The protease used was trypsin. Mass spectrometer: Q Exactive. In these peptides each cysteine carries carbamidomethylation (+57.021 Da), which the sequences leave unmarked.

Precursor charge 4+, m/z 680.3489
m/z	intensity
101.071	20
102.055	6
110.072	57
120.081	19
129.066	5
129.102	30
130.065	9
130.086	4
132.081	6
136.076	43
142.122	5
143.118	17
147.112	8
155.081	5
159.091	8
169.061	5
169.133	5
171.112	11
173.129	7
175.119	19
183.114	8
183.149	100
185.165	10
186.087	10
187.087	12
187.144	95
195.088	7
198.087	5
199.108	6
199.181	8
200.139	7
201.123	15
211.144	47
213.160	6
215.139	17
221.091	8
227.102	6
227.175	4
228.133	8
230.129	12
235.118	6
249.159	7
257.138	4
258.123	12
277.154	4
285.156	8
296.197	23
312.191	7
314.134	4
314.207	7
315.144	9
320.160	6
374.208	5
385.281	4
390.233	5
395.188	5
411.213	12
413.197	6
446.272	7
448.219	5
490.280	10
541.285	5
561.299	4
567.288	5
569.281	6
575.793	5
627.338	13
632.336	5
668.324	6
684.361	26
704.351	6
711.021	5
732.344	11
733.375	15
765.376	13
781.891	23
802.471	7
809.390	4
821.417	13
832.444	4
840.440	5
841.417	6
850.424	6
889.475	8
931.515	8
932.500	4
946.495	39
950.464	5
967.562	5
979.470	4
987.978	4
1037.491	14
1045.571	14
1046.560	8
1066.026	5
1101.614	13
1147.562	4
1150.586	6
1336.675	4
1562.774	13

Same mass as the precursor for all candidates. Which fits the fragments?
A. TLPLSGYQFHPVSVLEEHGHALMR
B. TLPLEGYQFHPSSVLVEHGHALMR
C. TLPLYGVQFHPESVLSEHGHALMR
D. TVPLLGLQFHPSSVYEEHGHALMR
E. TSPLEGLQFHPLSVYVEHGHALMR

C: TLPLYGVQFHPESVLSEHGHALMR.

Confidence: almost certain
Interpreted peaks: 175.12 (y1), 490.28 (y4), 627.34 (y5), 684.36 (y6), 821.42 (y7), 411.21 (y7^2+), 950.46 (y8), 1037.49 (y9), 1150.59 (y10), 575.79 (y10^2+), 1336.68 (y12), 1562.77 (y14), 781.89 (y14^2+), 850.42 (y15^2+), 567.29 (y15^3+), 987.98 (y17^2+), 1066.03 (y19^2+), 711.02 (y19^3+), 1147.56 (y20^2+), 765.38 (y20^3+), 215.14 (b2), 312.19 (b3), 841.42 (y15-H2O^2+), 979.47 (y17-NH3^2+), 832.44 (b15-H2O^2+), 187.14 (a2), 285.16 (int GVQ), 314.13 (int PES), 320.16 (int YGV), 374.21 (int PLY), 448.22 (int YGVQ), 101.07 (immonium Q), 102.06 (immonium E), 110.07 (immonium H), 120.08 (immonium F), 136.08 (immonium Y)